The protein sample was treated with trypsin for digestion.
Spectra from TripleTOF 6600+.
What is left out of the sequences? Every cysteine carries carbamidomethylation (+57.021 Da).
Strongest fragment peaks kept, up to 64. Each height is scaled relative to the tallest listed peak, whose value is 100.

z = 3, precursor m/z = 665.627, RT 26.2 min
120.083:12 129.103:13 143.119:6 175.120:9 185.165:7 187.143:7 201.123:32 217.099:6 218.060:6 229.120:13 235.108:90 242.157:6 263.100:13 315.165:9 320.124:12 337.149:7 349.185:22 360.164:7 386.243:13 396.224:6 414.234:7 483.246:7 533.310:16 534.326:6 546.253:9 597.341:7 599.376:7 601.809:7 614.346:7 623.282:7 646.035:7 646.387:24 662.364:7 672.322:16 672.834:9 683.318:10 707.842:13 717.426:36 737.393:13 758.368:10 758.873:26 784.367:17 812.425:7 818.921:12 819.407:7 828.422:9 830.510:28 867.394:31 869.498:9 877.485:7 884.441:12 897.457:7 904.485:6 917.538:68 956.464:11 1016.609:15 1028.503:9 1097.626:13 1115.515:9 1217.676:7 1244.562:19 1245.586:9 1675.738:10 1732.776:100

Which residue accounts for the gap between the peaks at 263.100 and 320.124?
The gap comes to 57.024. The residue that fits is glycine (G), residue mass 57.021.

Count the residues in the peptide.
Length: 17 residues.

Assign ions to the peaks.
m/z 175.120: y1
m/z 546.253: y4
m/z 683.318: y5
m/z 784.367: y6
m/z 897.457: y7
m/z 1028.503: y8
m/z 1115.515: y9
m/z 1244.562: y10
m/z 672.322: y11^2
m/z 707.842: y12^2
m/z 758.368: y13^2
m/z 1675.738: y14
m/z 1732.776: y15
m/z 263.100: b2
m/z 320.124: b3
m/z 235.108: a2
m/z 120.083: imm(F)

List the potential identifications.
DFGCTAVESMLTHNQER
How sure: almost certain
Apparently also in the isolation window: LSNVSLALALSSR, charge 2, m/z 665.89; its peaks: b2 201.123, b3 315.165, y3 349.185, b4 414.234, b6 614.346, y6 646.387, y7 717.426, y8 830.510, y9 917.538, y10 1016.609, y12 1217.676